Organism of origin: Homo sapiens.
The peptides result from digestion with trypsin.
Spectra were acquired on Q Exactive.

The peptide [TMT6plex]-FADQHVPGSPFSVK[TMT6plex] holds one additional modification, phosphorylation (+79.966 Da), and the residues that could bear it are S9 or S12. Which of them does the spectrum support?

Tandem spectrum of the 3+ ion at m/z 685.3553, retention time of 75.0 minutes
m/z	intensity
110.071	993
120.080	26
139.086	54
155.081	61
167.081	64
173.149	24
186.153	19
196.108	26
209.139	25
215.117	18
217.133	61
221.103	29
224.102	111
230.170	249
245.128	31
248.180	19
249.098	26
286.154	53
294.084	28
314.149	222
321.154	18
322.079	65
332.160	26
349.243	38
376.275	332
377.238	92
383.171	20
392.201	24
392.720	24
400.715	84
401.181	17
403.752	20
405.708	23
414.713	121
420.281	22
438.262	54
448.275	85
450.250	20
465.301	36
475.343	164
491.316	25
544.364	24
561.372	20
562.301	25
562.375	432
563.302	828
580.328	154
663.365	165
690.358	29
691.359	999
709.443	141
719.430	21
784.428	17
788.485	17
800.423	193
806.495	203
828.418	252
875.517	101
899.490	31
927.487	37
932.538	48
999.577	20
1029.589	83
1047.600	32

A modification at S9 accounts for y3 at 562.375, y4 at 709.443 and y5 at 806.495, whereas one at S12 does not. S9 carries the modification: [TMT6plex]-FADQHVPGS[Phospho]PFSVK[TMT6plex].

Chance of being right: 99%
Fragment assignments: {"691.359": "b4", "110.071": "immonium H", "563.302": "b3", "562.375": "y3", "376.275": "y1", "828.418": "b5", "230.170": "whole tag", "314.149": "int. PFS-H2O", "806.495": "y5", "800.423": "a5", "663.365": "a4", "475.343": "y2", "709.443": "y4", "414.713": "b5^2", "875.517": "y6-H3PO4", "377.238": "b1", "448.275": "b2", "1029.589": "y8-H3PO4", "322.079": "int. PGS[Phospho]", "217.133": "int. PF-CO", "155.081": "int. PG", "438.262": "y6-H3PO4^2", "932.538": "y7-H3PO4", "349.243": "a1", "927.487": "b6", "245.128": "int. PF", "899.490": "a6", "120.080": "immonium F", "332.160": "int. PFS", "544.364": "y3-H2O", "405.708": "b5-H2O^2", "420.281": "a2", "403.752": "y5^2", "788.485": "y5-H2O"}